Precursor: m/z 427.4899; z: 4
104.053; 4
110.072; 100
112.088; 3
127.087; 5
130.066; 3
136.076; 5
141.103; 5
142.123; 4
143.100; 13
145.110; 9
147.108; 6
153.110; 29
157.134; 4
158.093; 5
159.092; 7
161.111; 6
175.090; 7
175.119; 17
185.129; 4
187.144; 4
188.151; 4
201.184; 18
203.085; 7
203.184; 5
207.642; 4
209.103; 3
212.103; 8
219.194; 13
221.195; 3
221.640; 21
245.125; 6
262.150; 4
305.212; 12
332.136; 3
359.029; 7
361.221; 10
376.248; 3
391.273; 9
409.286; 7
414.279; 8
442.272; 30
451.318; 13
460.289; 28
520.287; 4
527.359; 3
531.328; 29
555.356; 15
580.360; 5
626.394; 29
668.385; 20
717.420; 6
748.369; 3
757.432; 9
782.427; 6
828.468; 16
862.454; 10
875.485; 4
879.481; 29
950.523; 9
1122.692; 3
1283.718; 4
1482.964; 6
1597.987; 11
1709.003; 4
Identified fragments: 175.119: y1 +R, 262.150: y2 +S, 361.221: y3 +V, 460.289: y4 +V, 531.328: y5 +A, 668.385: y6 +H, 782.427: y7 +N, 879.481: y8 +P, 950.523: y9 +A, 442.272: b1 +[iTRAQ8plex]-H, 221.640: b1^2+, 555.356: b2 +L, 626.394: b3 +A, 757.432: b4 +M, 828.468: b5 +A, 520.287: b7^2+ +PN, 158.093: y1-17, 245.125: y2-17, 862.454: y8-17, 414.279: a1, 527.359: a2, 157.134: int(LA-28), 175.090: int(AM-28), 185.129: int(LA), 203.085: int(AM), 209.103: int(HA), 212.103: int(PN), 104.053: imm M, 110.072: imm H, 112.088: imm R-17, 305.212: intact tag
ID: [iTRAQ8plex]-HLAMAPNHAVVSR - 99%
Modifications: an iTRAQ 8-plex tag on the N-terminus; Precursor mass error: -2.8 ppm; Explained intensity: 66%; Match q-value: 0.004; From protein: Lactotransferrin (LTF, P02788); Position in protein: 609-621; Protein's organism: Homo sapiens; Termini: one end was not made by the enzyme

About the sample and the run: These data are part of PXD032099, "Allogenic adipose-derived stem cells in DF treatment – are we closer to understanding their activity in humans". The sample was taken from Homo sapiens. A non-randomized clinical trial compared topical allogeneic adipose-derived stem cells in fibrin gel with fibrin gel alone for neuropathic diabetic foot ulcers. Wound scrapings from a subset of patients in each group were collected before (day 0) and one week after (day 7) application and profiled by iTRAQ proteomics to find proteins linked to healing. Sample conditions: material: wound scraping; clinical group: neuropathic diabetic foot ulcer. Digestion enzyme: trypsin. Data acquired on Q Exactive. Fragment peaks have been charge-reduced to 1+ wherever their charge could be determined.